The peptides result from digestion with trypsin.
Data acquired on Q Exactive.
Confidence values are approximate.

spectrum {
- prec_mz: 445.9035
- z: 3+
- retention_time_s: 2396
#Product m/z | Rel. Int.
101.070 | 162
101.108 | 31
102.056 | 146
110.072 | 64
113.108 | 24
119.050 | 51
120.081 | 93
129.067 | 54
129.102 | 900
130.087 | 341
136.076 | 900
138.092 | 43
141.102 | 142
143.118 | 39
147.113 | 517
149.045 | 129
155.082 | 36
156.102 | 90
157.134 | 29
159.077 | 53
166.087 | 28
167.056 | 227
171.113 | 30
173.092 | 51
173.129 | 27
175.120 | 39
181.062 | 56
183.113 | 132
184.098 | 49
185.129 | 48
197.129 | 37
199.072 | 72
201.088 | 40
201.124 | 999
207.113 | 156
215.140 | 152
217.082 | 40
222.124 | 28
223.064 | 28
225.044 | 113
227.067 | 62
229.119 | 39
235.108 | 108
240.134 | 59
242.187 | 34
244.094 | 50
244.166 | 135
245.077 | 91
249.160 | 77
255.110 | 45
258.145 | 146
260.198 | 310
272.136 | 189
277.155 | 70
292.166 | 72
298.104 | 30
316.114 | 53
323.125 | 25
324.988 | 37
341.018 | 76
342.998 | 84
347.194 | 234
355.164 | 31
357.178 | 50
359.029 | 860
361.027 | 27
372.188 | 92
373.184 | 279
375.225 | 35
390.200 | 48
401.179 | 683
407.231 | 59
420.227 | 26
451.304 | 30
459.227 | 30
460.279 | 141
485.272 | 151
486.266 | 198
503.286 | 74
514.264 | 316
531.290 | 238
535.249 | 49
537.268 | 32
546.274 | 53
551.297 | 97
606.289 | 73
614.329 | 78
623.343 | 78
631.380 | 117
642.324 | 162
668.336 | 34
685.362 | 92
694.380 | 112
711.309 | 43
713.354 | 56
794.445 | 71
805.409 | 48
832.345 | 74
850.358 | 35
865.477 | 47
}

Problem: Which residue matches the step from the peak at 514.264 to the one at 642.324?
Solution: They sit 128.060 apart, and that matches glutamine (Q) (residue mass 128.059).

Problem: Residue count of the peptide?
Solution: 11 residues in total.

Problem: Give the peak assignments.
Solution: y1 +K at 147.113 | y3 +AE at 347.194 | y4 +L at 460.279 | y5 +Y at 623.343 | y6 +A at 694.380 | b2 +RD at 272.136 | b3 +E at 401.179 | b4 +L at 514.264 | b5 +Q at 642.324 | b6 +A at 713.354 | y1-18 at 129.102 | y1-17 at 130.087 | y2-18 at 258.145 | y7-17 at 805.409 | b2-17 at 255.110 | a3 at 373.184 | a4 at 486.266 | a5 at 614.329 | a6 at 685.362 | imm(Q) at 101.070 | imm(K) at 101.108 | imm(E) at 102.056 | imm(Y) at 136.076

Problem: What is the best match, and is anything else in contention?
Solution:
* RDELQAYLAEK (0.99)
Probably co-isolated: DLEDAYKQDLK [z=3] - b2 at 229.119 | y2 at 260.198 | y3 at 375.225 | y4 at 503.286 | y5 at 631.380 | y6 at 794.445 | y7 at 865.477